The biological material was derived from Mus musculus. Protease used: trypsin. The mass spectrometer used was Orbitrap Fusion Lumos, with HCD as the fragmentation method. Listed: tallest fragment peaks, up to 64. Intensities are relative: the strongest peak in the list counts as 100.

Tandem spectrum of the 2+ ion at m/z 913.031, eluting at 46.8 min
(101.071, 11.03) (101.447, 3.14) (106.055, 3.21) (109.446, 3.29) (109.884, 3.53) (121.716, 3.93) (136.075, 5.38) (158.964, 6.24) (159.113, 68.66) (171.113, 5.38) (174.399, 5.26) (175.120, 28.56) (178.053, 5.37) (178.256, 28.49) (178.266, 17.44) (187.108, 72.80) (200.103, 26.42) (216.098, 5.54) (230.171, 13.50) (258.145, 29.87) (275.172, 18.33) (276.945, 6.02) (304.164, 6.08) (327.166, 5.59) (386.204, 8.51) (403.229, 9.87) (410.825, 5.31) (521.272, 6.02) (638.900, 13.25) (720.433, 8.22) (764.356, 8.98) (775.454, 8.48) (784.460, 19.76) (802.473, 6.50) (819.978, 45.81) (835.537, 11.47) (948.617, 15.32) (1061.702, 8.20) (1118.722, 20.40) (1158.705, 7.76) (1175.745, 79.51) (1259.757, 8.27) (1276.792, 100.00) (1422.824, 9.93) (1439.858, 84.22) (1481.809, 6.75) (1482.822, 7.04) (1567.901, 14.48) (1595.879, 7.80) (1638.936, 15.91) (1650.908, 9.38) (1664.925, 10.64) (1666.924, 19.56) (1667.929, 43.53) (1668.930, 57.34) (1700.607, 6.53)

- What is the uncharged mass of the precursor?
  It comes to 1824.047 Da, via (m/z − 1.00728) × 2.

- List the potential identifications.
  SVAQYTGGIIK[+304.2071]VER, probability 99%

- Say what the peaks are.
  y1 = 175.120; y2 = 304.164; y3 = 403.229; y4 = 835.537; y5 = 948.617; y6 = 1061.702; y7 = 1118.722; y8 = 1175.745; y9 = 1276.792; y9²⁺ = 638.900; y10 = 1439.858; y10²⁺ = 720.433; y11 = 1567.901; y11²⁺ = 784.460; y12 = 1638.936; y12²⁺ = 819.978; b2 = 187.108; b3 = 258.145; b4 = 386.204; b8 = 764.356; b11 = 1422.824; y8-NH3 = 1158.705; y9-NH3 = 1259.757; y11-H2O²⁺ = 775.454; a2 = 159.113; internal VA = 171.113; internal AQ = 200.103; internal TGG = 216.098; Imm-Q = 101.071; Imm-Y = 136.075